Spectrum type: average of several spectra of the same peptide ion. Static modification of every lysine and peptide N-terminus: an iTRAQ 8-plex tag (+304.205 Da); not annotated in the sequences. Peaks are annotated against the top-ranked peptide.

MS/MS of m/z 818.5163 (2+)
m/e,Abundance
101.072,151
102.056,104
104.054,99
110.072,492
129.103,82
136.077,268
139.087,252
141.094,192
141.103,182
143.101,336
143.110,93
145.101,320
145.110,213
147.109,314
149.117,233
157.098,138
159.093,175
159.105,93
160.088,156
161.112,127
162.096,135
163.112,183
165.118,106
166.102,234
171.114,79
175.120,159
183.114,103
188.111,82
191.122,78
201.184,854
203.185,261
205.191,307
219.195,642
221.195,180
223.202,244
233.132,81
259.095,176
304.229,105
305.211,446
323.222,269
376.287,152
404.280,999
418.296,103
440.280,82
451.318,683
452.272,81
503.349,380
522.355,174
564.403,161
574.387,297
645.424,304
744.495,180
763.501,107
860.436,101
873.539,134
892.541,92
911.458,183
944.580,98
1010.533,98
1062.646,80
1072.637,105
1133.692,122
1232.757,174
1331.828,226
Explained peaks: 451.32 y1 +K, 564.40 y2 +L, 763.50 y4 +AQ, 892.54 y5 +E, 1062.65 y7 +AV, 1133.69 y8 +A, 1232.76 y9 +V, 404.28 b1 +V, 503.35 b2 +V, 574.39 b3 +A, 645.42 b4 +A, 744.50 b5 +V, 873.54 b6 +E, 944.58 b7 +A, 1072.64 b8 +Q, 376.29 a1, 101.07 immonium Q, 102.06 immonium E, 305.21 intact tag
First choice: VVAAVEAQLK
ID confidence: 0.99
Modified residues: only the fixed ones | Monoisotopic mass: 1635.0181 Da | From protein: 4-aminobutyrate aminotransferase GabT (gabT, P22256) | Protein positions: 62-71 | Stretches of unproven order: none

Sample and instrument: Taxonomy: Escherichia coli. Fragmentation type: HCD.